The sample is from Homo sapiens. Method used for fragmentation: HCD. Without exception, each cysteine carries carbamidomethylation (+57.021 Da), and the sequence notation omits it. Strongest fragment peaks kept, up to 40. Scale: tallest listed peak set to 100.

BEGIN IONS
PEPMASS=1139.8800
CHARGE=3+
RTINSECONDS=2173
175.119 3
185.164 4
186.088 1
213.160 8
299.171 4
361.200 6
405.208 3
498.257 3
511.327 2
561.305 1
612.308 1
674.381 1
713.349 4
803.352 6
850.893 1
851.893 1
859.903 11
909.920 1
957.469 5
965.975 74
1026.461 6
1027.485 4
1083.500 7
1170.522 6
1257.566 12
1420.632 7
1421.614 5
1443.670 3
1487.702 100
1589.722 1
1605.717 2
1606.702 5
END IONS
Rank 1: [Carbamyl]-GHNMKSSNDFIGRIVIGQYSSGPSETNHWR, 0.90
Modified residues: carbamylation on the N-terminus
Explained intensity: 91%
Backbone bonds with an ion: 13 of 29
Taxon: Homo sapiens
What each peak is:
175.119: y(1)
185.164: int(IV-CO)
186.088: int(GQ)
213.160: int(IV)
299.171: int(IGQ)
361.200: y(2)
498.257: y(3)
612.308: y(4)
713.349: y(5)
803.352: y(14)^2+
850.893: y(15)-H2O^2+
859.903: y(15)^2+
957.469: y(17)-NH3^2+
965.975: y(17)^2+
1026.461: y(8)
1083.500: y(9)
1170.522: y(10)
1257.566: y(11)
1420.632: y(12)
1487.702: b(13)
1605.717: y(14)